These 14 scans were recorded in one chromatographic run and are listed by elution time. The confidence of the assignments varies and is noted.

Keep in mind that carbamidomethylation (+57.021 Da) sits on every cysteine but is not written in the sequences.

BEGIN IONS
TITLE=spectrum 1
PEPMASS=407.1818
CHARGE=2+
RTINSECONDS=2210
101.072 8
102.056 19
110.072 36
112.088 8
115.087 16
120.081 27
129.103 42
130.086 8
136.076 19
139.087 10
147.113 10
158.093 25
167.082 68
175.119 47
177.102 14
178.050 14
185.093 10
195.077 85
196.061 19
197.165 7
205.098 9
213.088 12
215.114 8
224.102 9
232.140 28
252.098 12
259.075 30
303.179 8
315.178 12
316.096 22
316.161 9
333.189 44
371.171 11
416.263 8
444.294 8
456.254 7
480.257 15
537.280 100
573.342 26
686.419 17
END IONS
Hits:
#1 EM(ox)GFTGR (confidence 99%)
Formula: C33H52N10O12S; Protein match: FAH family protein (L490_1893, A0ABR4RDU1); Residues: 40-46; Species: Bordetella bronchiseptica; Residues whose order the peaks leave open: E1-M2
Peak annotations:
ion	m/z
y1	175.119
y2	232.140
y3	333.189
y4	480.257
y5	537.280
y1-17	158.093
y2-17	215.114
y3-18	315.178
y3-17	316.161
b2-64	213.088
b2-18	259.075
b3-18	316.096
a1	102.056
internal-GF-28	177.102
internal-GF	205.098
Imm-R-17	112.088
Imm-F	120.081

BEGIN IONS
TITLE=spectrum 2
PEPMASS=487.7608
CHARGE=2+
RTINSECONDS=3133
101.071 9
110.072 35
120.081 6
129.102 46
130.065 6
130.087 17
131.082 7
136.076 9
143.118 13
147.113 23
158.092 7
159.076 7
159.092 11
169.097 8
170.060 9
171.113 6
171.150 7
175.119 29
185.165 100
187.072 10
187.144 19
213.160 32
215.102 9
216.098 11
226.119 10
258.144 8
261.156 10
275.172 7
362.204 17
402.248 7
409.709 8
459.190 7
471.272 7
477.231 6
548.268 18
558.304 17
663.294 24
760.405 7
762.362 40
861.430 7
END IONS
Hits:
#1 LVVDADSQK (confidence 99%)
Formula: C41H71N11O16; Protein match: Glutathione-disulfide reductase (L490_2228, A0ABR4RF86); Residues: 390-398; Species: Bordetella bronchiseptica; Residues whose order the peaks leave open: none
Peak annotations:
ion	m/z
y1	147.113
y2	275.172
y3	362.204
y4	477.231
y5	548.268
y6	663.294
y7	762.362
y8	861.430
b2	213.160
y1-18	129.102
y1-17	130.087
y2-17	258.144
a2	185.165
internal-DA-28	159.076
internal-DA	187.072
internal-VD	215.102
internal-SQ	216.098
Imm-Q	101.071

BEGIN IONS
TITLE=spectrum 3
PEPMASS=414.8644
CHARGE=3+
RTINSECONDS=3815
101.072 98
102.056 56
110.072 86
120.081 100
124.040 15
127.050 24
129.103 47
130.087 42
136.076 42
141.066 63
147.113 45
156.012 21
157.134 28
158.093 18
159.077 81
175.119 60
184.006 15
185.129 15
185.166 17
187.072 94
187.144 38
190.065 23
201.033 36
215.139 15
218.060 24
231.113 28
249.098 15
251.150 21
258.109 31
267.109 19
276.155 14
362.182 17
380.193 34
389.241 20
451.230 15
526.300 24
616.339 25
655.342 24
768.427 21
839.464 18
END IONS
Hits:
#1 GCGEALEHLEK (confidence 99%)
Formula: C51H83N15O19S; Protein match: Cell shape-determining protein MreB (mreB, A0ABR4RLT1); Residues: 329-339; Species: Bordetella bronchiseptica; Residues whose order the peaks leave open: G1-C2, G3-E4
Peak annotations:
ion	m/z
y1	147.113
y2	276.155
y3	389.241
y4	526.300
y5	655.342
y6	768.427
y7	839.464
b2	218.060
y1-18	129.103
y1-17	130.087
a2	190.065
internal-GEA	258.109
internal-LEH-18	362.182
internal-LEH	380.193
internal-ALEH	451.230
Imm-E	102.056
Imm-H	110.072

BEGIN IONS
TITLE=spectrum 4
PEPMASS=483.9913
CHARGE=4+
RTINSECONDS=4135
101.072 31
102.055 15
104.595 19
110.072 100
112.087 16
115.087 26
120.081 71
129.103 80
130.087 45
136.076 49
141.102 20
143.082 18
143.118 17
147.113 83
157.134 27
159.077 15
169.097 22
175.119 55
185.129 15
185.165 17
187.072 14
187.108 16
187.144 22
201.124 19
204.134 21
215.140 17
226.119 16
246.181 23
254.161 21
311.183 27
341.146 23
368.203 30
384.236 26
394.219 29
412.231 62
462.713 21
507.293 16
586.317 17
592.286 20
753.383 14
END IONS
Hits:
#1 RPGTPAADLHDDTPQDVK (confidence 90%)
Formula: C81H129N25O30; Protein match: tRNA-2-methylthio-N(6)-dimethylallyladenosine synthase (miaB, Q7WMN3); Residues: 366-383; Species: Bordetella bronchiseptica; Residues whose order the peaks leave open: R1-P2, P5-T13, P14-D16
Peak annotations:
ion	m/z
y1	147.113
y2	246.181
y5	586.317
b2	254.161
b3	311.183
b4	412.231
y1-18	129.103
y1-17	130.087
b4-18	394.219
a4	384.236
internal-PQD	341.146
Imm-Q	101.072
Imm-H	110.072
Imm-R-17	112.087

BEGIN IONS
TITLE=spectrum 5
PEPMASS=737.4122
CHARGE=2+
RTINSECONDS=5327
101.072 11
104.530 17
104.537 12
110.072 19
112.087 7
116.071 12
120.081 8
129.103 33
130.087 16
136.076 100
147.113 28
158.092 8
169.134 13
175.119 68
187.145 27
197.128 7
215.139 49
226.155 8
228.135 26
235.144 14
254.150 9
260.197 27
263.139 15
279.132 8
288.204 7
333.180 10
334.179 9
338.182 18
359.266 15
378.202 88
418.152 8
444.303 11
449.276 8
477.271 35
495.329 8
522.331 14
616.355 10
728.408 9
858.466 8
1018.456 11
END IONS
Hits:
#1 KPVGIFTDGDLRR (confidence 90%)
Formula: C65H108N20O19; Protein match: Sugar isomerase, KpsF/GutQ family (L490_4324, A0ABR4RL73); Residues: 248-260; Species: Bordetella bronchiseptica; Residues whose order the peaks leave open: K1-P2, V3-I5, F6-D8, G9-D10, L11-R12
Peak annotations:
ion	m/z
y1	175.119
y3	444.303
y5	616.355
b2	226.155
b5	495.329
b8	858.466
y1-17	158.092
precursor-18^2+	728.408
Imm-R-17	112.087
Imm-F	120.081

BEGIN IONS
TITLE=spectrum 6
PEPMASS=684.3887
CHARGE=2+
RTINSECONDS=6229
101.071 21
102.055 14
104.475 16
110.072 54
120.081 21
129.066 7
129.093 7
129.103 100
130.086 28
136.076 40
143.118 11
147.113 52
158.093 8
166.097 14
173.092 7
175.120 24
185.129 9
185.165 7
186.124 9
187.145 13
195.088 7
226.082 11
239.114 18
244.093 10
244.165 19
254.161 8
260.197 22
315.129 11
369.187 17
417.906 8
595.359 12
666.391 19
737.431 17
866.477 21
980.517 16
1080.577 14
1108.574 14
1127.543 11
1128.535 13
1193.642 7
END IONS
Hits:
#1 RPDILAAENQLK (confidence 99%)
Formula: C59H102N18O19; Protein match: Outer membrane efflux protein OprM (oprM_2, A0ABR4RAI7); Residues: 313-324; Species: Bordetella bronchiseptica; Residues whose order the peaks leave open: R1-P2
Peak annotations:
ion	m/z
y1	147.113
y2	260.197
b2	254.161
b3	369.187
b5	595.359
b6	666.391
b7	737.431
b8	866.477
b9	980.517
b10	1108.574
y1-18	129.103
y1-17	130.086
a10	1080.577
internal-AEN	315.129
Imm-Q	101.071
Imm-E	102.055

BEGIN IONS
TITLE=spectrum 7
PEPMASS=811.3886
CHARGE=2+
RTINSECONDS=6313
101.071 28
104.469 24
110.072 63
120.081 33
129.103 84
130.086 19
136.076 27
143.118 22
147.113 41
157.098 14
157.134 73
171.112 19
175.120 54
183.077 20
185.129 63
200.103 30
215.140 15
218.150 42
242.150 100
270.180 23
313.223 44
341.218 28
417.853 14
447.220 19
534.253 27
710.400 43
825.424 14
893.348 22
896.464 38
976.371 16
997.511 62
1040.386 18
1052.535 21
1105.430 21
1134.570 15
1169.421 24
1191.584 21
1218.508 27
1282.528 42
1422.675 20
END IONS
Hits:
#1 AQGSSGHTADFAFAVR (confidence 99%)
Formula: C70H104N22O23; Protein match: N-acetyltransferase YedL (L490_1479, A0ABR4R9S2); Residues: 153-168; Species: Bordetella bronchiseptica; Residues whose order the peaks leave open: A1-Q2, G3-S5, F11-V15
Peak annotations:
ion	m/z
y1	175.120
y6	710.400
y7	825.424
y8	896.464
y9	997.511
y10	1134.570
y11	1191.584
y14	1422.675
b2	200.103
b2-17	183.077
Imm-Q	101.071
Imm-H	110.072
Imm-F	120.081
Probable co-eluting peptide: AIGVLEM(ox)DDESGGDAK (2+), giving y1 147.113, b2 185.129, y2 218.150, b3 242.150, b4 341.218, y5 447.220, y6 534.253, y9 893.348, y10 1040.386, y11 1169.421

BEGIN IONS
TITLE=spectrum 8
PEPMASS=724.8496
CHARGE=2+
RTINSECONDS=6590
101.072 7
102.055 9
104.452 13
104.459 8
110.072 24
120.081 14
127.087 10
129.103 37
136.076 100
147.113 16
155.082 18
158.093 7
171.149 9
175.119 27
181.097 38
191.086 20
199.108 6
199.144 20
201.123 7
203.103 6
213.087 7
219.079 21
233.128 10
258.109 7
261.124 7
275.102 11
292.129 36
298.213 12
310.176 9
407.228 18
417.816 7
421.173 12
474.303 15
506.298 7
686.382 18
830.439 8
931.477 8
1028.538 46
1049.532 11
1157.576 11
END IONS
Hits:
#1 YQEPTGSPDVSLR (confidence 90%)
Formula: C62H97N17O23; Protein match: 2-oxoacid:ferredoxin/flavodoxin oxidoreductase, gamma subunit (L490_4197, A0ABR4RHM2); Residues: 1153-1165; Species: Bordetella bronchiseptica; Residues whose order the peaks leave open: Y1-Q2, G6-S7, P8-D9, V10-L12
Peak annotations:
ion	m/z
y1	175.119
y4	474.303
y6	686.382
y8	830.439
y9	931.477
y10	1028.538
y11	1157.576
b2	292.129
b3	421.173
y1-17	158.093
b2-17	275.102
internal-PT-18	181.097
internal-PT	199.108
internal-SL	201.123
internal-PD	213.087
internal-QE	258.109
Imm-Q	101.072
Imm-E	102.055
Imm-Y	136.076

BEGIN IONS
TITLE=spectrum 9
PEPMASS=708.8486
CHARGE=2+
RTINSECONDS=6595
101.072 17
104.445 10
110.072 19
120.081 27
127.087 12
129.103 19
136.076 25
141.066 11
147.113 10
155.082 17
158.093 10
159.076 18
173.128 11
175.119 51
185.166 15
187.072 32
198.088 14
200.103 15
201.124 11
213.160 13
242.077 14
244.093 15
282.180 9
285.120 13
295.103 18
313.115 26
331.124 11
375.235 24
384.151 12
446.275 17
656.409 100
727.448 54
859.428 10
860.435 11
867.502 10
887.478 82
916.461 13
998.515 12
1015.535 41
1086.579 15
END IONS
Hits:
#1 ADGSAQCAPLASLR (confidence 99%)
Formula: C57H97N19O21S; Protein match: Glycine cleavage T-protein (L490_2438, A0ABR4RHG1); Residues: 12-25; Species: Bordetella bronchiseptica; Residues whose order the peaks leave open: A1-D2, P9-L10, S12-L13
Peak annotations:
ion	m/z
y1	175.119
y3	375.235
y4	446.275
y6	656.409
y7	727.448
y8	887.478
y9	1015.535
y10	1086.579
b2	187.072
b3	244.093
b4	331.124
y1-17	158.093
y9-17	998.515
b4-18	313.115
b5-18	384.151
a2	159.076
internal-SL-28	173.128
internal-AQ	200.103
internal-SL	201.124
internal-APL	282.180
Imm-Q	101.072

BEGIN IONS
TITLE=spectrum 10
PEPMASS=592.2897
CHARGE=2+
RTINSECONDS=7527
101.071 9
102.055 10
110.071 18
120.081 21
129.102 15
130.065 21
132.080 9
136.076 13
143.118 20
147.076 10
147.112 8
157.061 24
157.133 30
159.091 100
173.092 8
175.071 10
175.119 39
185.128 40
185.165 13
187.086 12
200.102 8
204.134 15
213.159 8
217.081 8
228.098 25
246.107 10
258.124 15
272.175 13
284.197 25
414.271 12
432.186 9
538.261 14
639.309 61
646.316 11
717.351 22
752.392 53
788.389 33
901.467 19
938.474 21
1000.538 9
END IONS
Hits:
#1 SSAWITAYER (confidence 99%)
Formula: C53H78N14O17; Protein match: Malate synthase G (glcB, Q7WR61); Residues: 479-488; Species: Bordetella bronchiseptica; Residues whose order the peaks leave open: Y8-E9
Peak annotations:
ion	m/z
y1	175.119
y4	538.261
y5	639.309
y6	752.392
y7	938.474
b2	175.071
b3	246.107
b4	432.186
b6	646.316
b7	717.351
b2-18	157.061
b3-18	228.098
a2	147.076
internal-TA	173.092
internal-AW	258.124
Imm-E	102.055
Imm-Y	136.076
Imm-W	159.091
Probable co-eluting peptide: AIVLAAAEEAAR (2+), giving b2 185.128, b3 284.197, y8 788.389, y9 901.467, y10 1000.538

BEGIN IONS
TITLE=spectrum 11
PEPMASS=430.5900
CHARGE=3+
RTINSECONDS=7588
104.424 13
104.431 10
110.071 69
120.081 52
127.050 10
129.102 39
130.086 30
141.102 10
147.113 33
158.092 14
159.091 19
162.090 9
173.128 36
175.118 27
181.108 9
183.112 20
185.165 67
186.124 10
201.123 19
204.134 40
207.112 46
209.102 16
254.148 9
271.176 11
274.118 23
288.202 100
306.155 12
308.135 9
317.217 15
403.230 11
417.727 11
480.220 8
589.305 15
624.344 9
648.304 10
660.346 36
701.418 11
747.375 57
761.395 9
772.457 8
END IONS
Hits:
#1 VLPAHAAEALLGK (confidence 90%)
Formula: C59H100N16O16; Protein match: tRNA uridine 5-carboxymethylaminomethyl modification enzyme MnmG (mnmG, Q7WRF1); Residues: 490-502; Species: Bordetella bronchiseptica; Residues whose order the peaks leave open: V1-H5, A7-L10
Peak annotations:
ion	m/z
y1	147.113
y2	204.134
y3	317.217
y7	701.418
y8	772.457
y1-18	129.102
y1-17	130.086
y2-18	186.124
a2	185.165
internal-PAH	306.155
Imm-H	110.071
Probable co-eluting peptide: LSAWDLR (2+), giving y1 175.118, b2 201.123, y2 288.202, y3 403.230, y4 589.305, y5 660.346, y6 747.375

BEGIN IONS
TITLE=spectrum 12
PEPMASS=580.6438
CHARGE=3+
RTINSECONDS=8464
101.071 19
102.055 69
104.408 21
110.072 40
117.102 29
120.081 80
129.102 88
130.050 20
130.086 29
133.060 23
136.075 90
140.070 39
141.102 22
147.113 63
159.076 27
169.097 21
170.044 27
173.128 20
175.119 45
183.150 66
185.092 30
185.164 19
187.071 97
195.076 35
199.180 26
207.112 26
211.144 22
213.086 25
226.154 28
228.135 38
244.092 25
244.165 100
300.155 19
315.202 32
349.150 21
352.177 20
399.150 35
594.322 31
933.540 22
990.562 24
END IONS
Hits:
#1 ETGELLASLREPEAPK (confidence 60%)
#2 other (confidence 40%)
Peak annotations:
ion	m/z
y1	147.113
y2	244.165
y3	315.202
y1-18	129.102
y1-17	130.086
y2-18	226.154
b2-18	213.086
b4-18	399.150
a1	102.055
internal-GEL	300.155

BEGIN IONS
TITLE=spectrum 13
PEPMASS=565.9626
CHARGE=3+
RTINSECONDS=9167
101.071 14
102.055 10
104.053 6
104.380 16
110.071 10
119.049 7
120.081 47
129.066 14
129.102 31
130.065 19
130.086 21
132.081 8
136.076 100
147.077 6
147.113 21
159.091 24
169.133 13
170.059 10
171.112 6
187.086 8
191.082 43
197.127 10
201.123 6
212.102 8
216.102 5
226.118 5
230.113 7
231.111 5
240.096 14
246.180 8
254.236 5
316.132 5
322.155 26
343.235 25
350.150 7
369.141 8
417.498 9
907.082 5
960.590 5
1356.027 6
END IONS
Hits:
#1 YWEQEFTQLKPVK (confidence 90%)
Formula: C81H118N18O22; Protein match: MerR HTH family regulatory protein (L490_1840, A0ABR4RC65); Residues: 38-50; Species: Bordetella bronchiseptica; Residues whose order the peaks leave open: Y1-W2, E3-E5, F6-K10
Peak annotations:
ion	m/z
y1	147.113
y2	246.180
y3	343.235
y8	960.590
b2	350.150
y1-18	129.102
y1-17	130.086
a2	322.155
internal-PV-28	169.133
internal-PV	197.127
internal-TQ-18	212.102
internal-TQ	230.113
Imm-Q	101.071
Imm-E	102.055
Imm-F	120.081
Imm-Y	136.076
Imm-W	159.091

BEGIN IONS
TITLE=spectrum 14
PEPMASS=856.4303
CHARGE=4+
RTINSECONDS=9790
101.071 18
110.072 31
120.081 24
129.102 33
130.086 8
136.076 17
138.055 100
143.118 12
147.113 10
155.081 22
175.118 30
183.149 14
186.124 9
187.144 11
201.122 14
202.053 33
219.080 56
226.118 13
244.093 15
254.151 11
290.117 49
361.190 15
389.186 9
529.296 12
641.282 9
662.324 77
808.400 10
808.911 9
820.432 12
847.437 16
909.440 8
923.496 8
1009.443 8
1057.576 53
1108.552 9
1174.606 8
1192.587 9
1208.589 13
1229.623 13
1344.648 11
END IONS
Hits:
#1 AM(ox)AVAATHPGSVVIGSDQVATVDGDPIGKPGGFER (confidence 90%)
Formula: C147H236N42O50S; Protein match: 7-methyl-GTP pyrophosphatase (BB3762, Q7WD16); Residues: 57-91; Species: Bordetella bronchiseptica; Residues whose order the peaks leave open: A1-M2, A5-V13, I14-V19, A20-V22, G24-D25, P26-I27, G28-K29, P30-G32, F33-E34
Peak annotations:
ion	m/z
y1	175.118
y3^2+	226.118
y6	662.324
y8	847.437
y10	1057.576
y10^2+	529.296
y12	1229.623
y13	1344.648
y16^2+	808.400
b2	219.080
b3	290.117
b4	389.186
b13	1208.589
b2-64	155.081
a4	361.190
internal-GK	186.124
internal-TV	201.122
internal-DQ	244.093
Imm-Q	101.071
Imm-H	110.072
Imm-F	120.081

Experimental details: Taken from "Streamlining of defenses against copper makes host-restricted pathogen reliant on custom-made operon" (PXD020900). Taxonomy: Bordetella bronchiseptica. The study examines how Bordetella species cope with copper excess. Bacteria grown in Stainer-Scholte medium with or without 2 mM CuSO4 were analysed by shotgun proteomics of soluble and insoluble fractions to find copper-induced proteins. French press lysis; ultracentrifugation into soluble and insoluble fractions; short SDS-PAGE stacking, one gel slice per sample, in-gel trypsin digestion; nanoLC C18 500 mm, 170 min gradient; Q Exactive HCD top-15 DDA. Recorded for this sample: material: cells; medium: Stainer-Scholte medium. Digestion: trypsin. Instrument used: Q Exactive.